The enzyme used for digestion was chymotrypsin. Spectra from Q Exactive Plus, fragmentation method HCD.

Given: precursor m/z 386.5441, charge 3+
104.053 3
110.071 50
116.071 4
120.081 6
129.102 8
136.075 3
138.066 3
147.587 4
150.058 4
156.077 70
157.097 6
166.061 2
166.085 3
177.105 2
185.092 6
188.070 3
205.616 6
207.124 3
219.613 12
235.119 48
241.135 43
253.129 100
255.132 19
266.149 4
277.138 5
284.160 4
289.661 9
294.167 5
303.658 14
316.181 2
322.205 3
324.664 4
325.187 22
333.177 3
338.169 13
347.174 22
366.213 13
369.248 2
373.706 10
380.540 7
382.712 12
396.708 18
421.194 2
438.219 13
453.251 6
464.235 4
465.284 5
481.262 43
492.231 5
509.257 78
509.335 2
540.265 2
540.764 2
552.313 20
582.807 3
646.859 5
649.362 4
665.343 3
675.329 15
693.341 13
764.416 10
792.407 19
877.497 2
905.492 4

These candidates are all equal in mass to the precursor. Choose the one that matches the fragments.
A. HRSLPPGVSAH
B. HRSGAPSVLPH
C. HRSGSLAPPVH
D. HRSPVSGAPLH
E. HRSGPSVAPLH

Candidate B. Counting the matched b and y ions gives 3 for A, 20 for B, 5 for C, 6 for D and 8 for E.

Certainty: confident, 99%
Ions assigned: [(156.077, "y1"), (253.129, "y2"), (366.213, "y3"), (465.284, "y4"), (552.313, "y5"), (649.362, "y6"), (325.187, "y6(2+)"), (294.167, "b2"), (147.587, "b2(2+)"), (438.219, "b4"), (219.613, "b4(2+)"), (509.257, "b5"), (255.132, "b5(2+)"), (303.658, "b6(2+)"), (693.341, "b7"), (347.174, "b7(2+)"), (792.407, "b8"), (396.708, "b8(2+)"), (905.492, "b9"), (453.251, "b9(2+)"), (138.066, "y1-H2O"), (235.119, "y2-H2O"), (316.181, "y6-H2O(2+)"), (277.138, "b2-NH3"), (421.194, "b4-NH3"), (492.231, "b5-NH3"), (675.329, "b7-H2O"), (338.169, "b7-H2O(2+)"), (481.262, "a5"), (665.343, "a7"), (764.416, "a8"), (877.497, "a9"), (380.540, "precursor-H2O(3+)"), (157.097, "internal PS-CO"), (185.092, "internal PS"), (266.149, "internal PSV-H2O"), (284.160, "internal PSV"), (110.071, "imm(H)")]